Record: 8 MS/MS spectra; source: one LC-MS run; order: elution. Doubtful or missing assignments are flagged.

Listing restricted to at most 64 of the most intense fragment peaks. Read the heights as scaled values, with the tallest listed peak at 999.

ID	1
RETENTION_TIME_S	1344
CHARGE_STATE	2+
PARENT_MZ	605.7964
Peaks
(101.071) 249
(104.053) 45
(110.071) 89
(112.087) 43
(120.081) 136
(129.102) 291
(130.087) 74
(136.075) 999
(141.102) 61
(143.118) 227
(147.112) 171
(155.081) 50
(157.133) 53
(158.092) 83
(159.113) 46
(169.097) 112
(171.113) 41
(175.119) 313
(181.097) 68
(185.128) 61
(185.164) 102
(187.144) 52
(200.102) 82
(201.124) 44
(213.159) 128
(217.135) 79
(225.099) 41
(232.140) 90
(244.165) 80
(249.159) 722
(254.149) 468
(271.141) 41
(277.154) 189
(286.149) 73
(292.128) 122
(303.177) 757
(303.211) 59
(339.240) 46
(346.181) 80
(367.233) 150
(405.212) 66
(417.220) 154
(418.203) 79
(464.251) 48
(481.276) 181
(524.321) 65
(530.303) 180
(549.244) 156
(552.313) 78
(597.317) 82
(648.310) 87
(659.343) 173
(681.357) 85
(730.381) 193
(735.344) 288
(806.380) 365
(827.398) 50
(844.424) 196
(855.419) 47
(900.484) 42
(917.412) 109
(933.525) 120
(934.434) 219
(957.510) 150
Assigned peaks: {"y1 +R": 175.119, "y2 +Q": 303.177, "y3 +D": 418.203, "y4 +M": 549.244, "y5 +V": 648.310, "y6 +S": 735.344, "y7 +A": 806.380, "y8 +Q": 934.434, "b2 +LY": 277.154, "b3 +Q": 405.212, "y1-NH3": 158.092, "y2-NH3": 286.149, "y8-NH3": 917.412, "a2": 249.159, "internal QA": 200.102, "internal YQ": 292.128, "imm Q": 101.071, "imm M": 104.053, "imm R-NH3": 112.087, "imm Y": 136.075}
Match: LYQASVMDQR, very strong, 99%
Explained intensity: 51%
Termini: one end was not made by the enzyme

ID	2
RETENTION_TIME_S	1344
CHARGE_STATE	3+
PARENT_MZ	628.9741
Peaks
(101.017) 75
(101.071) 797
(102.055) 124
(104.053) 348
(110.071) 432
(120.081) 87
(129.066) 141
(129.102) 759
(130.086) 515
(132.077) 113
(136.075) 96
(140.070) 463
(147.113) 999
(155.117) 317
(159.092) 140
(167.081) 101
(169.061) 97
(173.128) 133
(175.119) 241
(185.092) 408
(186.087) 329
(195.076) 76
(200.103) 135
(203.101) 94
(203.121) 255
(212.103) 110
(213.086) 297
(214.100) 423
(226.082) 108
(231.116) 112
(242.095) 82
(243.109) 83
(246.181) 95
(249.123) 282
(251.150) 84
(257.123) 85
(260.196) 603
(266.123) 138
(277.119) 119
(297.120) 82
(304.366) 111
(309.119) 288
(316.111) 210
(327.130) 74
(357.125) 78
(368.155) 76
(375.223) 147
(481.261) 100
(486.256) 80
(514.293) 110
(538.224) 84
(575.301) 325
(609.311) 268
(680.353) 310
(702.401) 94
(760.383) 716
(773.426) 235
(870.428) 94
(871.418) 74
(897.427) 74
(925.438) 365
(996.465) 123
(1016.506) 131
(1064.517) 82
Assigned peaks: {"y1 +K": 147.113, "y2 +I": 260.196, "y3 +D": 375.223, "y5 +AE": 575.301, "y7 +GQ": 760.383, "y10 +GAQ": 1016.506, "b2 +VM": 231.116, "b4 +LH": 481.261, "b5 +Q": 609.311, "b6 +A": 680.353, "b9 +MGG": 925.438, "b10 +A": 996.465, "y1-H2O": 129.102, "y1-NH3": 130.086, "y4-H2O": 486.256, "y8-H2O": 870.428, "y8-NH3": 871.418, "a2": 203.121, "internal GA": 129.066, "internal QG": 186.087, "internal QA": 200.103, "internal LH": 251.150, "internal GAQ": 257.123, "internal HQ": 266.123, "internal AED": 316.111, "imm Q": 101.071, "imm E": 102.055, "imm M": 104.053, "imm H": 110.071}
Match: VMLHQAMGGAQGQAEDIK via the M+1 peak, very strong, 99%
Explained intensity: 62%

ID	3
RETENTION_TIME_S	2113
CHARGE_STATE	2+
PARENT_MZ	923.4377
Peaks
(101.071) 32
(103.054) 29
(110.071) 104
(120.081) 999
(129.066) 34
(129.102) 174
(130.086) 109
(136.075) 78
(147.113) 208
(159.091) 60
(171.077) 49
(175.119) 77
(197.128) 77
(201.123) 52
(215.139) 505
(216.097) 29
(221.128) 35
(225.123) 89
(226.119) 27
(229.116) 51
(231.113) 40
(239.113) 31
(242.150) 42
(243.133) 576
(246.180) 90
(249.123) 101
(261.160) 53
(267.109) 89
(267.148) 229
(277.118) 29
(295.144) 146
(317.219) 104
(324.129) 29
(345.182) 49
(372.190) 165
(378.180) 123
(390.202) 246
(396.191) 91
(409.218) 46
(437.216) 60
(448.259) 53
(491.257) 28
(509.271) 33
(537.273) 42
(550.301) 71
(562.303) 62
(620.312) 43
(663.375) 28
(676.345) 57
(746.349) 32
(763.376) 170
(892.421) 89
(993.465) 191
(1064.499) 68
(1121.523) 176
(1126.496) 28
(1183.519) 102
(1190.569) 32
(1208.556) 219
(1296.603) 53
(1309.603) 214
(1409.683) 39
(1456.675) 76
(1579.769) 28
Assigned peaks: {"y1 +K": 147.113, "y2 +V": 246.180, "y3 +A": 317.219, "y4 +M": 448.259, "y5 +N": 562.303, "y6 +N": 676.345, "y7 +S": 763.376, "y8 +E": 892.421, "y9 +T": 993.465, "y10 +A": 1064.499, "y11 +G": 1121.523, "y12 +S": 1208.556, "y13 +T": 1309.603, "y14 +F": 1456.675, "b2 +E(me)V": 243.133, "b3 +F": 390.202, "b4 +F": 537.273, "y1-H2O": 129.102, "y1-NH3": 130.086, "y7-NH3": 746.349, "b2-H2O": 225.123, "b3-H2O": 372.190, "b5-H2O": 620.312, "a2": 215.139, "a4": 509.271, "internal GA-CO": 101.071, "internal GA": 129.066, "internal SGA": 216.097, "internal FT-CO": 221.128, "internal FT-H2O": 231.113, "internal FT": 249.123, "internal FF-CO": 267.148, "internal FF": 295.144, "internal FFT-H2O": 378.180, "internal FFT": 396.191, "imm F": 120.081}
Match: E(me)VFFTSGATESNNMAVK, strong, 90%
Explained intensity: 80%

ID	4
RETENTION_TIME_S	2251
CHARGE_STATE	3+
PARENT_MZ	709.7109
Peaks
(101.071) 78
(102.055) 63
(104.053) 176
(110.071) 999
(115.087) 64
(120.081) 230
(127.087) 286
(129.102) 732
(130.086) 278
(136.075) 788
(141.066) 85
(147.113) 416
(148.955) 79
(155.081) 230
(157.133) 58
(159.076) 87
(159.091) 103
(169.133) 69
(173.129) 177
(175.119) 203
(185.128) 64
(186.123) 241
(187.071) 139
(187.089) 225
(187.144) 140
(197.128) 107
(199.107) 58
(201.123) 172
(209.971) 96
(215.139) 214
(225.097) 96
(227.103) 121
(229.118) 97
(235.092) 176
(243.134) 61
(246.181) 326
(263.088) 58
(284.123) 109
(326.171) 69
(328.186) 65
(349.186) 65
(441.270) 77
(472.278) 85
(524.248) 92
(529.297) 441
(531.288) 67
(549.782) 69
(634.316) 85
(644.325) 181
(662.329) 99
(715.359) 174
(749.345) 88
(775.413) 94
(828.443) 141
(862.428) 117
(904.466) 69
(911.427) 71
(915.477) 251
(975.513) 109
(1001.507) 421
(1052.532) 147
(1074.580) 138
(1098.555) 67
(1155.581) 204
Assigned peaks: {"y1 +K": 147.113, "y2 +V": 246.181, "y4 +PE": 472.278, "y5 +G": 529.297, "y6 +N(deam)": 644.325, "y7 +A": 715.359, "y8 +L": 828.443, "y9 +S": 915.477, "y10 +H": 1052.532, "b2 +AD": 187.071, "b6": 634.316, "b7 +D": 749.345, "b8 +I": 862.428, "b9 +L": 975.513, "b10 +V": 1074.580, "y1-H2O": 129.102, "y1-NH3": 130.086, "a2": 159.076, "internal GP-CO": 127.087, "internal GP": 155.081, "internal LA-CO": 157.133, "internal SL-CO": 173.129, "internal LA": 185.128, "internal GK": 186.123, "internal PE-CO": 199.107, "internal SL": 201.123, "internal HS": 225.097, "internal PE": 227.103, "internal DI": 229.118, "internal GPE": 284.123, "internal PEV": 326.171, "internal VDI": 328.186, "internal YGK": 349.186, "internal VDIL": 441.270, "imm E": 102.055, "imm H": 110.071, "imm Y": 136.075}
Match: ADYGKVDILVHSLAN(deam)GPEVK via the M+1 peak, strong, 90%
Explained intensity: 69%

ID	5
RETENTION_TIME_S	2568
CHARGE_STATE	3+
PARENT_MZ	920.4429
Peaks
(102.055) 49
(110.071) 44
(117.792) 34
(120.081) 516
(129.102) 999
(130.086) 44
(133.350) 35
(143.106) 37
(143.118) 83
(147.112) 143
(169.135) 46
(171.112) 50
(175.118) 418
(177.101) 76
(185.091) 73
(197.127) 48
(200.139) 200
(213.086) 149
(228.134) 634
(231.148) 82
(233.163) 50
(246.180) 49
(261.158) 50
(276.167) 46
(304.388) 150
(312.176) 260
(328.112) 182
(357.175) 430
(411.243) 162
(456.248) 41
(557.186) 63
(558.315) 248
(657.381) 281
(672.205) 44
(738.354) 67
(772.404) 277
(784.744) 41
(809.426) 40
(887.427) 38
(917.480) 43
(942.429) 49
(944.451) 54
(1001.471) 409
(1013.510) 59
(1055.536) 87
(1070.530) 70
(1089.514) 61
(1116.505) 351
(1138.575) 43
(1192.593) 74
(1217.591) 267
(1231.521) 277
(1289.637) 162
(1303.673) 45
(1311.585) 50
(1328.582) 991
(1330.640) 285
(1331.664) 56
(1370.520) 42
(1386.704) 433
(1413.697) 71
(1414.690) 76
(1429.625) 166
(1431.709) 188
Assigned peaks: {"y1 +R": 175.118, "y2 +H": 312.176, "y3 +V": 411.243, "y4 +F": 558.315, "y5 +V": 657.381, "y6 +D": 772.404, "y7 +D": 887.427, "y8 +G": 944.451, "y9 +G": 1001.471, "y10 +D": 1116.505, "y11 +D": 1231.521, "y12 +P": 1328.582, "y13 +T": 1429.625, "b2 +KF": 276.167, "b6": 809.426, "b8 +GF": 1013.510, "b9 +G": 1070.530, "b10 +F": 1217.591, "b12 +IT": 1431.709, "b12-H2O": 1413.697, "b12-NH3": 1414.690, "internal PD-CO": 185.091, "internal PD": 213.086, "internal FI-CO": 233.163, "internal FI": 261.158, "internal PDD": 328.112, "imm E": 102.055, "imm H": 110.071, "imm F": 120.081}
Match: KFFED(me)KGFGFITPDDGGDDVFVHR, very weak, 35%; or KFFE(me)DKGFGFITPDDGGDDVFVHR, very weak, 30%; or KFFEDK(me)GFGFITPDDGGDDVFVHR, very weak, 20%

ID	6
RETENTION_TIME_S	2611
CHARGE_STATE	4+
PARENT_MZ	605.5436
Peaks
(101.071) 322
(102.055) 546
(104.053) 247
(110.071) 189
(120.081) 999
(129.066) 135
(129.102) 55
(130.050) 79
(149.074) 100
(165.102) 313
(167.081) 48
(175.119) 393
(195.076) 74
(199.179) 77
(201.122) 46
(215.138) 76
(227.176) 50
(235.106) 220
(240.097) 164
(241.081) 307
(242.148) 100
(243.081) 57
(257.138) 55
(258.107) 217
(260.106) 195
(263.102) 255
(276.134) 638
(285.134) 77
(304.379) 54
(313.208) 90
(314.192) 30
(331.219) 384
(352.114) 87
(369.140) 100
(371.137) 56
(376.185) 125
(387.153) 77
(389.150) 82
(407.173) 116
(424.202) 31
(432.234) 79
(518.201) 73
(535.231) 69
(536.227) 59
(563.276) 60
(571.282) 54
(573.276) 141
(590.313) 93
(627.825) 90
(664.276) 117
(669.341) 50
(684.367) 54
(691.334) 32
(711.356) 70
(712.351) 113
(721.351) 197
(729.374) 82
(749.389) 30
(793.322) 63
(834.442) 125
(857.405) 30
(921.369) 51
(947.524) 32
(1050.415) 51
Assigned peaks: {"y1 +R": 175.119, "y2 +R": 331.219, "y5 +PWD": 729.374, "y8++ +QFH": 571.282, "y9++ +L": 627.825, "y10++ +L": 684.367, "b2 +FQ": 276.134, "b3 +M": 407.173, "b4 +Q": 535.231, "b5 +E": 664.276, "b6 +E": 793.322, "b7 +Q": 921.369, "b8 +E": 1050.415, "y2-H2O": 313.208, "y2-NH3": 314.192, "y5-H2O": 711.356, "y5-NH3": 712.351, "b4-NH3": 518.201, "internal LL-CO": 199.179, "internal LL": 227.176, "internal QE-H2O": 240.097, "internal LQ": 242.148, "internal FH-CO": 257.138, "internal QE": 258.107, "internal QM": 260.106, "internal FH": 285.134, "internal MQE-H2O": 371.137, "internal MQE": 389.150, "internal HPWD": 536.227, "imm Q": 101.071, "imm E": 102.055, "imm M": 104.053, "imm H": 110.071, "imm F": 120.081}
Match: FQMQEEQELLQFHPWDRR via the M+2 peak, very strong, 99%
Explained intensity: 66%

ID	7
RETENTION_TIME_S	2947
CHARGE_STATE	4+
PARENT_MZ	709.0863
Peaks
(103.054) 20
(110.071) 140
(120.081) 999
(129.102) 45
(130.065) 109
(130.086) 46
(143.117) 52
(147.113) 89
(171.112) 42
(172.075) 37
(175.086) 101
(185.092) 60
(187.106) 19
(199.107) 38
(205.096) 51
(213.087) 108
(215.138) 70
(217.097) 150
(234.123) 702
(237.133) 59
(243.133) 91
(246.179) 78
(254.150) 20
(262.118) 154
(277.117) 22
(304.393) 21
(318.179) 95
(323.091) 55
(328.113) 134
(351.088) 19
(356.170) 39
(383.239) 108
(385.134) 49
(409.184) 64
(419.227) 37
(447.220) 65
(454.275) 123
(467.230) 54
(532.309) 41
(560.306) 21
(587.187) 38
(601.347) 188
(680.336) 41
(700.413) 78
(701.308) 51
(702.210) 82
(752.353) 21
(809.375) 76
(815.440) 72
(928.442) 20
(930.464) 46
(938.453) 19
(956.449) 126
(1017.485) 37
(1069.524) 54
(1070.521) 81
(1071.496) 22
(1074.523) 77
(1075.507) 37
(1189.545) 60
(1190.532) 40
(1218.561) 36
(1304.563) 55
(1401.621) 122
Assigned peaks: {"y1 +K": 147.113, "y2 +V": 246.179, "y3 +H": 383.239, "y4 +A": 454.275, "y5 +F": 601.347, "y6 +V": 700.413, "y7 +D": 815.440, "b2 +NF": 262.118, "b3 +F": 409.184, "y1-H2O": 129.102, "y1-NH3": 130.086, "y10-H2O": 1070.521, "y10-NH3": 1071.496, "y20-H2O++": 1074.523, "a2": 234.123, "internal TP-CO": 171.112, "internal PD-CO": 185.092, "internal TP": 199.107, "internal GF": 205.096, "internal PD": 213.087, "internal IT": 215.138, "internal HV": 237.133, "internal FE": 277.117, "internal GFI": 318.179, "internal PDD": 328.113, "internal FAH": 356.170, "internal PDDG": 385.134, "internal GFIT": 419.227, "imm H": 110.071, "imm F": 120.081}
Match: NFFEEKGFGFITPDDGSEDVFAHVK via the M+1 peak, strong, 90%
Explained intensity: 68%

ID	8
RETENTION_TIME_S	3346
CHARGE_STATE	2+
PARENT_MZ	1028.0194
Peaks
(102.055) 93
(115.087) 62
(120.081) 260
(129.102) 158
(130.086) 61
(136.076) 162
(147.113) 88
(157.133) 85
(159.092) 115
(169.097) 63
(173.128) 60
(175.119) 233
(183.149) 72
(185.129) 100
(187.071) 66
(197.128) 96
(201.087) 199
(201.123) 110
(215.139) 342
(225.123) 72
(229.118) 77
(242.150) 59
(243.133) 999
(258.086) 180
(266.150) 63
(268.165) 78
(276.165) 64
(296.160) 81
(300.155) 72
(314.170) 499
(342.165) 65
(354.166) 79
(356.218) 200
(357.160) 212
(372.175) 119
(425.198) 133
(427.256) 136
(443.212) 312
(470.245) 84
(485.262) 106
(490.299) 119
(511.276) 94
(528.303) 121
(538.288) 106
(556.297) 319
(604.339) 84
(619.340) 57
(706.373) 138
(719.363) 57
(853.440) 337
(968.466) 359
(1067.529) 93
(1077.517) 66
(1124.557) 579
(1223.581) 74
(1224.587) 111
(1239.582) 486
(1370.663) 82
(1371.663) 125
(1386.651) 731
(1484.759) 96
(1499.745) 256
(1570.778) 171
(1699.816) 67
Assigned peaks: {"y1 +R": 175.119, "y5": 619.340, "y6 +S": 706.373, "y7 +F": 853.440, "y8 +D": 968.466, "y9 +V": 1067.529, "y10 +G": 1124.557, "y14": 1570.778, "y15 +E": 1699.816, "b2 +IE": 243.133, "b3 +I": 356.218, "b4 +E": 485.262, "b2-H2O": 225.123, "a2": 215.139, "internal IEG": 300.155, "internal EIE-H2O": 354.166, "internal EIE": 372.175, "imm E": 102.055, "imm F": 120.081}
Match: IEIEGLFEGVDFSE(me)TLSR, weak, 55%; or IEIEGLFEGVDFSETLSR(me), very weak, 15%; or something unlisted, very weak, 30%

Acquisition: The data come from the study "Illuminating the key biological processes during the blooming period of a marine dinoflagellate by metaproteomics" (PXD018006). Organism: Prorocentrum donghaiense. The digestion used trypsin. Fragmentation was carried out by HCD, with Q Exactive HF as the instrument.